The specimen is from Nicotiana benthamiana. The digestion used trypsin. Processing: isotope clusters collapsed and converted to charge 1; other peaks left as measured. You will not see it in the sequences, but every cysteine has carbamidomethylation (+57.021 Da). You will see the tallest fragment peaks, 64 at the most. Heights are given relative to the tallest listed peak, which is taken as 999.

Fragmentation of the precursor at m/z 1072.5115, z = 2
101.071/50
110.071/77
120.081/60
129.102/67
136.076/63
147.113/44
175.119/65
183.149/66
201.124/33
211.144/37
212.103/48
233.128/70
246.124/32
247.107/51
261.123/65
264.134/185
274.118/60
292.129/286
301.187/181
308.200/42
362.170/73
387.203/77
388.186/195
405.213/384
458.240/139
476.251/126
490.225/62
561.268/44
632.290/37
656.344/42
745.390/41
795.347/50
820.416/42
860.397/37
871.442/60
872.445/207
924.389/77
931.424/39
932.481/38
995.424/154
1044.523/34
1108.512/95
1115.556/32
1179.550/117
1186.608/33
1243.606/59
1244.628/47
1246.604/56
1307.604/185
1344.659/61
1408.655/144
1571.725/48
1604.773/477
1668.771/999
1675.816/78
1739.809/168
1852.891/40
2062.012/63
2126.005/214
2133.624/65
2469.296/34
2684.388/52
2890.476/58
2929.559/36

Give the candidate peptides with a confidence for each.
QYLAPYTGAALAEYFM(ox)YR
Chance of being right: 0.99
Lower-ranked matches: -

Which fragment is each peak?
ion	m/z
y14	1668.771
y14-CH4SO	1604.773
b3	405.213
b2	292.129
b3-NH3	388.186
y11	1307.604
a2	264.134
y15	1739.809
y7	995.424
y12	1408.655
b4-H2O	458.240
b4	476.251
y9	1179.550
y8	1108.512
y15-CH4SO	1675.816
y6	924.389
b3-H2O	387.203
internal PYT	362.170
internal PY-CO	233.128
internal PY	261.123
y1	175.119
Imm-Y	136.076
y12-CH4SO	1344.659
Imm-F	120.081
b2-H2O	274.118
y11-CH4SO	1243.606
y5	795.347
a1	101.071
y13	1571.725
internal PYTGAA	561.268
y16	1852.891
y7-CH4SO	931.424
y4	632.290
y6-CH4SO	860.397
y9-CH4SO	1115.556

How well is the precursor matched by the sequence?
Error in ppm: 0.0 (calculated m/z 1072.5115).

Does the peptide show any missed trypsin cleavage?
None present.

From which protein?
ATP synthase subunit alpha, chloroplastic (atpA, Q3C1H4, Nicotiana sylvestris), residues 236 to 253 (other genes whose proteins hold it: 1).